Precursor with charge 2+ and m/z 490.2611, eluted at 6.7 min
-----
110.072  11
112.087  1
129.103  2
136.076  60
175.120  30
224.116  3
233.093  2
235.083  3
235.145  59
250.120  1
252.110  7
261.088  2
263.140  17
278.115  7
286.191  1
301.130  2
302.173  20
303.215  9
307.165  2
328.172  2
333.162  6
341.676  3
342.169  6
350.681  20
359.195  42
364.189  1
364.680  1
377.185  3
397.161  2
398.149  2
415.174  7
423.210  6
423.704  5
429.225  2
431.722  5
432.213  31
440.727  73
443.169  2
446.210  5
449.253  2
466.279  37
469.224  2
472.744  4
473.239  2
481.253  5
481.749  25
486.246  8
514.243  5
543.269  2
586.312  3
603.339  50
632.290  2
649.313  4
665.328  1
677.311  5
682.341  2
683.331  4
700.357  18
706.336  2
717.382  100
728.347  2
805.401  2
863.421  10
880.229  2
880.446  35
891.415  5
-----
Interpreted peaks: 175.120 (y1+), 303.215 (y2+), 466.279 (y3+), 603.339 (y4+), 302.173 (y4++), 717.382 (y5+), 359.195 (y5++), 880.446 (y6+), 440.727 (y6++), 263.140 (b2+), 377.185 (b3+), 514.243 (b4+), 677.311 (b5+), 805.401 (b6+), 286.191 (y2-NH3+), 449.253 (y3-NH3+), 586.312 (y4-NH3+), 700.357 (y5-NH3+), 350.681 (y5-NH3++), 863.421 (y6-NH3+), 432.213 (y6-NH3++), 235.145 (a2+), 486.246 (a4+), 649.313 (a5+), 481.253 (precursor-H2O++), 481.749 (precursor-NH3++), 224.116 (int NH-CO), 250.120 (int YN-CO), 252.110 (int NH), 278.115 (int YN), 301.130 (int HY), 415.174 (int YNH), 429.225 (int HYK), 543.269 (int NHYK), 110.072 (imm(H)), 112.087 (imm(R-NH3)), 136.076 (imm(Y))
What it could be:
  VYNHYKR: near certain, 99%
Mods: none | Chemical formula: C45H66N14O11 | Precursor error: +4.2 ppm | Matched intensity: 90% | Backbone bonds with an ion: 6 of 6 | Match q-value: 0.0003 | Observed mass: 978.508 Da | Termini: one end was not made by the enzyme | Order not shown by the fragments: none

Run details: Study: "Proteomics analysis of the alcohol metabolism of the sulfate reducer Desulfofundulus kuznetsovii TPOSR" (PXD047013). Source species: Desulfofundulus sp. TPOSR. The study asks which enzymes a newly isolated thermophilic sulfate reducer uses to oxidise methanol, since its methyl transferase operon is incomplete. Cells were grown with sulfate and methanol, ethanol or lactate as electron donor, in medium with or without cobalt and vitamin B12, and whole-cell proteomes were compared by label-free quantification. Sample details: strain: TPOSR (DSM 110707); genome: GCF_011393055.1; material: cells; treatment: lactate (20 mM) as electron donor; time: mid-exponential phase. The peptides result from digestion with trypsin. Precursors were fragmented using HCD; instrument: Orbitrap Exploris 480.